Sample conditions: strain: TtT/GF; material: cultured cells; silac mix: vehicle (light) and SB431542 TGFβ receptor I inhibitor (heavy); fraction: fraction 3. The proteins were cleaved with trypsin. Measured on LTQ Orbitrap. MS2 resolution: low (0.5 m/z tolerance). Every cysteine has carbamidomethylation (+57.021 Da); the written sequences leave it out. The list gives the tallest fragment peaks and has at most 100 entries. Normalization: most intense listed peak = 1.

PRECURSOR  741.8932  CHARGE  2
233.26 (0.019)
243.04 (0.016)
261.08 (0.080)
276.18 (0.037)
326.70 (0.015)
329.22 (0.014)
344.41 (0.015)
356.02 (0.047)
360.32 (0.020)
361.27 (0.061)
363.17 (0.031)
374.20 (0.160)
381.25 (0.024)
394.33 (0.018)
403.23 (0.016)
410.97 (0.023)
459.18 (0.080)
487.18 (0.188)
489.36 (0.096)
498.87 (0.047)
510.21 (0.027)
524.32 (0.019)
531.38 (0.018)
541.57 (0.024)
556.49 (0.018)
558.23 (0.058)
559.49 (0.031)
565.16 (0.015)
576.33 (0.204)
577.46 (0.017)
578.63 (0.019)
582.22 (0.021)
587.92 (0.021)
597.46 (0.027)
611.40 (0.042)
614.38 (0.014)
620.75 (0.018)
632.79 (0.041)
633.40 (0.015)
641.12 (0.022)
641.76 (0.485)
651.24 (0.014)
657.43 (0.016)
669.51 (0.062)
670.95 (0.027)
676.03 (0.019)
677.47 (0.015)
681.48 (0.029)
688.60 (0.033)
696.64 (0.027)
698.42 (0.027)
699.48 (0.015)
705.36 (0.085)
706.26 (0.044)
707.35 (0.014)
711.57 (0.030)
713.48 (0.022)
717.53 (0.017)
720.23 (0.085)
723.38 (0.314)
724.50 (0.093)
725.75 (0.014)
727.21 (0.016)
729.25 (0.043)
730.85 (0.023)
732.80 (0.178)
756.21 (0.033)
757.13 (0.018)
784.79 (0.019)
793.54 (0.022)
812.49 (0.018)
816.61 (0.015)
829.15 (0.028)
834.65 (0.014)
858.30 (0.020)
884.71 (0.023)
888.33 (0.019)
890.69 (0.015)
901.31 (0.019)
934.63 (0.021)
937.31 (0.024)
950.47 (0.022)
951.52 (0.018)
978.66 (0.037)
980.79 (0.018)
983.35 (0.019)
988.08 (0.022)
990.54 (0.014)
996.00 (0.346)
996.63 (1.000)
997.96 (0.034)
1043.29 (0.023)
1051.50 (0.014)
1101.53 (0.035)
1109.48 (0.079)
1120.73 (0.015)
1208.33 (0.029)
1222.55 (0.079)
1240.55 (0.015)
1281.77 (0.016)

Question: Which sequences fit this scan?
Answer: MELLPETSSLTQK(+6) (prob. 99%)

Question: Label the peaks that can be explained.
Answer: b2 at 261.08 | b3-H2O at 356.02 | b3 at 374.20 | a4 at 459.18 | b4 at 487.18 | y9++ at 498.87 | y5 at 582.22 | y6 at 669.51 | b6 at 713.48 | precursor-H2O++ at 732.80 | y9 at 996.63 | b10 at 1101.53 | y10 at 1109.48 | y11 at 1222.55

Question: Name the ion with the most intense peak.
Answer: Peak m/z 996.63 -> y9: the last 9 residues (PETSSLTQK), charge 1+.

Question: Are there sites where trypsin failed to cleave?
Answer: Zero.

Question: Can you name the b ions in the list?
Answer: b2, b3, b4, b6 and b10.

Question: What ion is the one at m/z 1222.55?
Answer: The ion observed at m/z 1222.55 is y11. It represents the last 11 residues (LLPETSSLTQK), charge 1+.